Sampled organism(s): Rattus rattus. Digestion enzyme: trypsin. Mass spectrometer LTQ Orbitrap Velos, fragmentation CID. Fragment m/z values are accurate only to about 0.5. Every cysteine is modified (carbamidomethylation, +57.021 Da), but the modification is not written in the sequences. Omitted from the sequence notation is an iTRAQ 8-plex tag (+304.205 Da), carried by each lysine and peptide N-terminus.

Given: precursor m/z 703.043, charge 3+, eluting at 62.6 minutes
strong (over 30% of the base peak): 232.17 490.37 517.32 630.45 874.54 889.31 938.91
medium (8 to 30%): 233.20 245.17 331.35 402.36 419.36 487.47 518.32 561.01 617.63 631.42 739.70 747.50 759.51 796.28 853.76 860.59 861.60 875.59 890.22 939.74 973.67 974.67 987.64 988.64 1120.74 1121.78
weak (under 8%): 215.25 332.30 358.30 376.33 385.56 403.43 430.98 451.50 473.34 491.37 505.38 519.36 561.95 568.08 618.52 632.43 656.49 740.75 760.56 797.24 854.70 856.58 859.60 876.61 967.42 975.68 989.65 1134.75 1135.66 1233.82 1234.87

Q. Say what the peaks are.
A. 215.25 y2-NH3+, 232.17 y2+, 331.35 y3+, 402.36 y4+, 403.43 y4+ M+1, 419.36 b1+, 473.34 b2-NH3+, 487.47 b6++, 490.37 b2+, 491.37 b2+ M+1, 517.32 y5+, 518.32 y5+ M+1, 561.01 b7++, 568.08 y10++, 617.63 b8++, 630.45 y6+, 631.42 y6+ M+1, 739.70 b10++, 747.50 b4+, 759.51 y7+, 760.56 y7+ M+1, 796.28 b11++, 853.76 b12++, 856.58 y8-H2O+, 860.59 b5+, 861.60 b5+ M+1, 874.54 y8+, 875.59 y8+ M+1, 889.31 b13++, 938.91 b14++, 973.67 b6+, 974.67 b6+ M+1, 987.64 y9+, 988.64 y9+ M+1, 1120.74 b7+, 1121.78 b7+ M+1, 1134.75 y10+, 1135.66 y10+ M+1, 1233.82 b8+, 1234.87 b8+ M+1

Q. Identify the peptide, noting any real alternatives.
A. NAPCILFIDEIDAVGR - secure, 99%